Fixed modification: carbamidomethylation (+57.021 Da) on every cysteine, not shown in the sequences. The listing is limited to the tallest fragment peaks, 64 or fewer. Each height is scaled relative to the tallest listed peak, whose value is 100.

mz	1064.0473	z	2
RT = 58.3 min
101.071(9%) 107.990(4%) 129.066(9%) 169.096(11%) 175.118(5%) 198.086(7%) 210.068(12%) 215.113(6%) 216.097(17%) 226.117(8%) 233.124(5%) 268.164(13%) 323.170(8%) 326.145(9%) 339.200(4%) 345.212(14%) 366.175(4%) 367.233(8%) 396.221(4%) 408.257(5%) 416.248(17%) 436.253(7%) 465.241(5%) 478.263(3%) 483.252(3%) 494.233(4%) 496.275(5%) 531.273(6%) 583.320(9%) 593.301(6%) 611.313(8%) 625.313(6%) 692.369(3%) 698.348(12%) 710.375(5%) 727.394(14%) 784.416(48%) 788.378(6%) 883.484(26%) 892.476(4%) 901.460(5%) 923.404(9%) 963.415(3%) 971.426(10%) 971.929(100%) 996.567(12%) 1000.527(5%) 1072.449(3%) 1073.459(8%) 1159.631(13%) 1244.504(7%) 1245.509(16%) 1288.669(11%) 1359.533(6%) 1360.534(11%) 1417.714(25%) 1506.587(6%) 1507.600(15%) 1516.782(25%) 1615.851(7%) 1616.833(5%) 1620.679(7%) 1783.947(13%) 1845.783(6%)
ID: GASQPAVVEEYIVGPVDAPTK
Match probability: 99%
Mods: none
Monoisotopic mass: 2126.0895 Da
Error: -4.5 ppm
Matched intensity: 55%
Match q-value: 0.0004
From protein: Amine oxidase (LOC116304326, A0A6P8IRY0)
Position in protein: 137-157
Precursor neutral mass: 2126.080 Da
Order not shown by the fragments: G1-A2, P5-A6, P15-V16, P19-K21
Labelled peaks: 101.071 = a2+; 129.066 = b2+; 169.096 = internal PA; 198.086 = b3-H2O+; 216.097 = b3+; 226.117 = internal QP; 268.164 = internal PAV; 326.145 = b4-H2O+; 345.212 = y3+; 367.233 = internal PAVV; 396.221 = internal QPAV; 416.248 = y4+; 494.233 = b6-H2O+; 496.275 = internal PAVVE; 531.273 = y5+; 583.320 = a7+; 593.301 = b7-H2O+; 611.313 = b7+; 625.313 = internal PAVVEE; 692.369 = b8-H2O+; 710.375 = b8+; 727.394 = y7+; 784.416 = y8+; 883.484 = y9+; 892.476 = y17++; 996.567 = y10+; 1159.631 = y11+; 1288.669 = y12+; 1417.714 = y13+; 1516.782 = y14+; 1615.851 = y15+; 1783.947 = y17+

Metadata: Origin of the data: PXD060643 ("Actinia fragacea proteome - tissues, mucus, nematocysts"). Source species: Actinia fragacea. Proteome survey of the sea anemone Actinia fragacea, comparing the venomous nematocyst extract with four tissues (acrorhagi, tentacles, mesenteric filaments, column) and mucus secretion. Nematocysts were isolated from pooled tentacles of specimen batches, and tissues and mucus were dissected from three specimens, to catalogue toxins, antimicrobial peptides and other bioactive proteins. Recorded for this sample: extract: SDT buffer protein extract, trypsin digest. Digested with trypsin. Acquired on Q Exactive HF with HCD.